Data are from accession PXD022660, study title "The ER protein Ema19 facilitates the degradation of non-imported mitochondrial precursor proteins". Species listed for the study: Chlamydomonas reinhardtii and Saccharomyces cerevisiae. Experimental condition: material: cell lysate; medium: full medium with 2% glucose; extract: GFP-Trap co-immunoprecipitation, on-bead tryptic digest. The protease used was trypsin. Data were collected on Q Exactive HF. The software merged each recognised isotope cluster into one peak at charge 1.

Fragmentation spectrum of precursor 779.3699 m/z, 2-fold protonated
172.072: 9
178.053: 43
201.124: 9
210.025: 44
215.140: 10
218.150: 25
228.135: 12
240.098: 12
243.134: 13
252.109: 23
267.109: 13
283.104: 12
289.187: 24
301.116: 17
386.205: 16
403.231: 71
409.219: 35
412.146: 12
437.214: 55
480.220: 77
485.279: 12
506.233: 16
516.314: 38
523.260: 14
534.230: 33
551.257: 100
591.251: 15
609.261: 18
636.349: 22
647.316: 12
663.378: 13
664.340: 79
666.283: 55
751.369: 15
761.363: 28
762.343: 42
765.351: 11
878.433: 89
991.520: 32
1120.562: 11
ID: HEAENVLQNFNKD [likely, 65%]; alternatively other [unlikely, 35%]
Observed mass: 1556.725 Da
Ions assigned: 267.109 -> b2, 506.233 -> y4-NH3, 523.260 -> y4, 765.351 -> y6, 878.433 -> y7